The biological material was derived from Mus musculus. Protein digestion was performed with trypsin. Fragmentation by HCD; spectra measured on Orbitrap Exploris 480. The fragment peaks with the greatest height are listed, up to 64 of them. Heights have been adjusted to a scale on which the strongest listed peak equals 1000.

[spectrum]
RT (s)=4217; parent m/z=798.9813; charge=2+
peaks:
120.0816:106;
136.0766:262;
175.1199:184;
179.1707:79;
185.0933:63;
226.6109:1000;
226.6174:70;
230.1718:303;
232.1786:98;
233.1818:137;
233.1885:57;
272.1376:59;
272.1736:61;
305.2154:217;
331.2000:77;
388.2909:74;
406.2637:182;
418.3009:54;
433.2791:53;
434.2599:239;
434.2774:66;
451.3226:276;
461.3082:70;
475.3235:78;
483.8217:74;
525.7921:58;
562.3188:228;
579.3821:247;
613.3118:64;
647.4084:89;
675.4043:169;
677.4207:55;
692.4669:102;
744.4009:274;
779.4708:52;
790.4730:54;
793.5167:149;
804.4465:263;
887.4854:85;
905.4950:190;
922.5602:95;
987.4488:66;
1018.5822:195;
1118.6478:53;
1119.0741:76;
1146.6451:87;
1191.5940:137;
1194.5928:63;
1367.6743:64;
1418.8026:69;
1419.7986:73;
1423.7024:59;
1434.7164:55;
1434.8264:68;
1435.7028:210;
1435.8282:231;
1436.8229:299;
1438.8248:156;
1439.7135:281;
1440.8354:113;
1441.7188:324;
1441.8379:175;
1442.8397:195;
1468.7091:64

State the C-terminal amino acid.
Lysine (K)

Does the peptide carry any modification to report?
Yes, record a TMTpro tag on the N-terminus and a TMTpro tag on K8.

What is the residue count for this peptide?
8 residues.

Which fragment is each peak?
305.2154: tag ion | 406.2637: a1 | 434.2599: b1 | 451.3226: y1 | 562.3188: b2 | 579.3821: y2 | 647.4084: a3 | 675.4043: b3 | 692.4669: y3 | 790.4730: parent-17^2+ | 793.5167: y4 | 804.4465: b4 | 887.4854: b5-18 | 905.4950: b5 | 922.5602: y5 | 1018.5822: b6 | 1118.6478: a7 | 1146.6451: b7

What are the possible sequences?
(+304.21)-EQLETLQK(+304.21)
ID confidence: near certain, 99%